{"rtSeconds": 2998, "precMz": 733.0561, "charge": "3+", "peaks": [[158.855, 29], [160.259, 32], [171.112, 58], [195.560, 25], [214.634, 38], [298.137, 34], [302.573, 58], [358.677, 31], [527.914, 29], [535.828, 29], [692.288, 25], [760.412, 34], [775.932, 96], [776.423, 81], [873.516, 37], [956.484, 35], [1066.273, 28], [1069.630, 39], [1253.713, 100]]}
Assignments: 171.11 -> b2 | 298.14 -> int PEA | 775.93 -> y14²⁺ | 873.52 -> y7 | 1069.63 -> y9 | 1253.71 -> y11
Rank 1: AVLDM[Oxidation]TPEAPSPVITIRENK
Confidence: 90%
Elemental formula: C95H161N25O32S
Error: +0.2 ppm
Matched intensity: 43%
Bond coverage: 5 of 19
Order taken from the database: A1-V2, L3-T6, P7-A9, P10-S11, P12-V13, I14-K20

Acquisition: Taxonomy: Aspergillus brasiliensis CBS 101740. The proteins were cleaved with trypsin. For these measurements the instrument was Q Exactive HF.